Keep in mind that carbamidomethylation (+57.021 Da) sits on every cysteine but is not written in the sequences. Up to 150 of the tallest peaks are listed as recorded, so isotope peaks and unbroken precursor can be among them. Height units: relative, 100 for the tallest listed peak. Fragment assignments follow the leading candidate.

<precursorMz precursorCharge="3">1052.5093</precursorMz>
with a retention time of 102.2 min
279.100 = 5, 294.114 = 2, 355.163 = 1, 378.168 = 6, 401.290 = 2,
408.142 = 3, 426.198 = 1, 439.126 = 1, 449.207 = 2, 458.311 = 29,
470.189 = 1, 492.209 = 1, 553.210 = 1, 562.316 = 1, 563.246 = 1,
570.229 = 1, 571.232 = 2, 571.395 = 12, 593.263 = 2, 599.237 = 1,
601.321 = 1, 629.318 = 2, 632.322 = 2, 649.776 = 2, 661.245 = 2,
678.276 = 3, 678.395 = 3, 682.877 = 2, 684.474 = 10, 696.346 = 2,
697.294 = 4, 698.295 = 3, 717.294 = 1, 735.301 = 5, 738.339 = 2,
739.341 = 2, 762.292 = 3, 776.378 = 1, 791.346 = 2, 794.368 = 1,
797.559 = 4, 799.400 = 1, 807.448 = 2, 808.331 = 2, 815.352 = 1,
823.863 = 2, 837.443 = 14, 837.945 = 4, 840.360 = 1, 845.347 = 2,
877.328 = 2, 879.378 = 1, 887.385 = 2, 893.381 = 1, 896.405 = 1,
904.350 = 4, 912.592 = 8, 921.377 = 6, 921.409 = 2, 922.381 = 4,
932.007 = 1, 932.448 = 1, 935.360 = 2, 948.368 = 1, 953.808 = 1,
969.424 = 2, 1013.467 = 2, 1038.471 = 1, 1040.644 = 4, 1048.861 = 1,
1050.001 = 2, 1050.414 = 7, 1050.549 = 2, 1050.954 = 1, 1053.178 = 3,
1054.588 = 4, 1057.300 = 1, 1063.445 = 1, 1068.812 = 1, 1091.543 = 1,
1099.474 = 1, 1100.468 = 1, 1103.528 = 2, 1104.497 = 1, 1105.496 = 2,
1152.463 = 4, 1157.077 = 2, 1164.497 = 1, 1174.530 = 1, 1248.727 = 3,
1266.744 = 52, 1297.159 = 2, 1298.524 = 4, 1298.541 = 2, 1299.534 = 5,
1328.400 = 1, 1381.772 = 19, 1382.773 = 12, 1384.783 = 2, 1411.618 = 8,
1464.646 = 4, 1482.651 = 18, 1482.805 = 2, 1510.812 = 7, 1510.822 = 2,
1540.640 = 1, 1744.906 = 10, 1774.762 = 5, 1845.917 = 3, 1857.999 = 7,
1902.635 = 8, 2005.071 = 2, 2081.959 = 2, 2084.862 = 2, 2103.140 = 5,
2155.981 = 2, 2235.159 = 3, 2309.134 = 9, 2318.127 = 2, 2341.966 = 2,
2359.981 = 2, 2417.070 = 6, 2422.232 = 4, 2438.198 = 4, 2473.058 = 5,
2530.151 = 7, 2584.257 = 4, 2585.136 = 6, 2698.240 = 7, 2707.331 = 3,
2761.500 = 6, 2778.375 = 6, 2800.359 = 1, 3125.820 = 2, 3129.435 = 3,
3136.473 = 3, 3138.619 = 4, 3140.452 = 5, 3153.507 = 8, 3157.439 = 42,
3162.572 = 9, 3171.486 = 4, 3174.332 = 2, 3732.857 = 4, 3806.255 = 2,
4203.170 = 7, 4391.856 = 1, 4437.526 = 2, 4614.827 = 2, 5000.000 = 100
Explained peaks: 279.10 [b2+], 355.16 [internal PEQ], 378.17 [b3+], 401.29 [y3+], 408.14 [internal YED], 449.21 [b4+], 458.31 [y4+], 470.19 [internal DPEQ], 563.25 [b5+], 571.40 [y5+], 661.25 [b6-NH3+], 678.28 [b6+], 682.88 [y12-NH3++], 684.47 [y6+], 717.29 [b7-H2O+], 735.30 [b7+], 797.56 [y7+], 837.44 [y14++], 837.95 [y14++ isotope], 893.38 [a8+], 904.35 [b8-NH3+], 912.59 [y8+], 921.38 [b8+], 922.38 [b8+ isotope], 1040.64 [y9+], 1050.41 [b9+], 1248.73 [y11-H2O+], 1266.74 [y11+], 1297.16 [y22++], 1298.54 [b11+], 1381.77 [y12+], 1382.77 [y12+ isotope], 1411.62 [b12+], 1464.65 [b13-H2O+], 1482.65 [b13+], 1510.81 [y13+], 1744.91 [y15+], 1774.76 [b15+], 1858.00 [y16+], 2005.07 [y17+], 2235.16 [y19+], 2341.97 [b20-NH3+], 2585.14 [b22+], 2698.24 [b23+], 2707.33 [y23+], 2778.38 [y24+]
Top hit: DYVANDGWETFLAYEDPEQDILIGLLR - 0.99
Mods: none
Chemical formula: C144H211N33O47
Error: -2.4 ppm
Intensity explained: 44%
Bonds covered: 22 of 26
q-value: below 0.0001
Neutral mass: 3154.506 Da

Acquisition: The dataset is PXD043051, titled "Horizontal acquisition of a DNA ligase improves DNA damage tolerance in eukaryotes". The sample derives from Adineta vaga. Experimental condition: material: whole animal soluble protein extract. Enzymatic digestion was performed using trypsin. Recorded on timsTOF Pro.